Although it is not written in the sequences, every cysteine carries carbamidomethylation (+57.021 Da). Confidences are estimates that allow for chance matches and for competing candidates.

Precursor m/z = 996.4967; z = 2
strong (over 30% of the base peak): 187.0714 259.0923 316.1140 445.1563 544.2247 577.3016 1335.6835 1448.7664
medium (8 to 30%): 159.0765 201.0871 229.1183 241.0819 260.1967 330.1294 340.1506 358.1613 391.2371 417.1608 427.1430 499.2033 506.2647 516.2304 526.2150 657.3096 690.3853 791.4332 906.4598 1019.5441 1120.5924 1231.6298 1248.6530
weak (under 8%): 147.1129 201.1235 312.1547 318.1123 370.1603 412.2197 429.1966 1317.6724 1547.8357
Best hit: DAEEVISQTIDTIADMIK
Confidence: very strong, 99%
Modifications: none; Formula: C84H142N20O33S; Monoisotopic mass: 1990.9769 Da; Error: +1.0 ppm; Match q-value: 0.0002; Protein: Collagen alpha-1(VI) chain (LOC100623720, A0A8D1S3E5); Protein's organism: Sus scrofa; Residues the ladder does not order: D1-A2
Peak annotations:
147.11  y1
159.08  a2
187.07  b2
201.09  int AE
201.12  int IS
229.12  int EV
241.08  int EE-H2O
259.09  int EE
260.20  y2
316.11  b3
318.11  int ADM
330.13  int AEE
340.15  int EEV-H2O
358.16  int EEV
391.24  y3
417.16  a4
427.14  b4-H2O
429.20  int AEEV
445.16  b4
506.26  y4
516.23  a5
526.22  b5-H2O
544.22  b5
577.30  y5
657.31  b6
690.39  y6
791.43  y7
906.46  y8
1019.54  y9
1120.59  y10
1231.63  y11-NH3
1248.65  y11
1317.67  y12-H2O
1335.68  y12
1448.77  y13
1547.84  y14

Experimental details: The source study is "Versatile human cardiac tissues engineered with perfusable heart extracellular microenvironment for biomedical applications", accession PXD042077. In terms of species, the sample is from Sus scrofa domesticus. Experimental condition: material: decellularized heart extracellular matrix hydrogel. Enzymatic digestion was performed using trypsin. Note that the data were acquired on Q Exactive HF with HCD fragmentation.